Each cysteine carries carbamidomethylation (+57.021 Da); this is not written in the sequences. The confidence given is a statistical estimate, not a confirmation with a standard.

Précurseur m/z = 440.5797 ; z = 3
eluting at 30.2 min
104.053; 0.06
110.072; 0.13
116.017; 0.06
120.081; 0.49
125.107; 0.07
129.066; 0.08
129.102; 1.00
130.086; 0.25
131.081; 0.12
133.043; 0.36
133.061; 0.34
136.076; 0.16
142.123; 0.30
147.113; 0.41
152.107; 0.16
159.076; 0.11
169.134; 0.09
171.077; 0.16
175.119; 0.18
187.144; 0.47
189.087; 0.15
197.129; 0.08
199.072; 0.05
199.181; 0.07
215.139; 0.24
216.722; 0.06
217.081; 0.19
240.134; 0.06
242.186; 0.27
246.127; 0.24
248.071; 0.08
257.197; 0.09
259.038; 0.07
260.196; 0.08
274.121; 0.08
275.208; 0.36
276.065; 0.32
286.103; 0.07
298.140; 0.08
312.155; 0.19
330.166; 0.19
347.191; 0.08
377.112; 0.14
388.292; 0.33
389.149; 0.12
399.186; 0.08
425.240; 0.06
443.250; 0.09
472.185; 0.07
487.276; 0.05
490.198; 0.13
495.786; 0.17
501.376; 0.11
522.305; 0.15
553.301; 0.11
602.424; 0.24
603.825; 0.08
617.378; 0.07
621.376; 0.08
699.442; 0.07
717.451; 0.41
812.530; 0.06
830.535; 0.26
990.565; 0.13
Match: LTDCLDTILKK [almost certain, 99%]
Mods: only the fixed ones; Molecular formula: C57H102N14O19S; Error: +0.5 ppm; Matched intensity: 56%; Backbone bonds with an ion: 10 of 10; From protein: AP-2 complex subunit alpha (EmuJ_001050200, A0A068YKU8); Position in protein: 279-289; Taxon: Echinococcus multilocularis; Residues the ladder does not order: none
Fragment annotation: [(129.102, "y1-H2O+"), (130.086, "y1-NH3+"), (133.043, "Imm-C(cam)"), (147.113, "y1+"), (187.144, "a2+"), (197.129, "b2-H2O+"), (215.139, "b2+"), (257.197, "y2-H2O+"), (275.208, "y2+"), (312.155, "b3-H2O+"), (330.166, "b3+"), (377.112, "int. TDC"), (388.292, "y3+"), (389.149, "int. DCL"), (443.250, "int. LDTI"), (472.185, "b4-H2O+"), (487.276, "y8-NH3++"), (490.198, "b4+"), (495.786, "y8++"), (501.376, "y4+"), (553.301, "y9++"), (602.424, "y5+"), (603.825, "y10++"), (699.442, "y6-H2O+"), (717.451, "y6+"), (812.530, "y7-H2O+"), (830.535, "y7+"), (990.565, "y8+")]

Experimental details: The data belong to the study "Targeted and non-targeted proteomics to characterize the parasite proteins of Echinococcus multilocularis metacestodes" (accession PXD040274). The sample derives from Echinococcus multilocularis. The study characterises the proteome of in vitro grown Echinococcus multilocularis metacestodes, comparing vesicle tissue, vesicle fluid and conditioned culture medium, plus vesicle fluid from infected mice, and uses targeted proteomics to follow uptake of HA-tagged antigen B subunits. Conditions of this sample: material: metacestode vesicle tissue; method: nanoLC C18, Q Exactive, data-dependent label-free. Proteins were digested with trypsin. MS2 fragmentation method: HCD.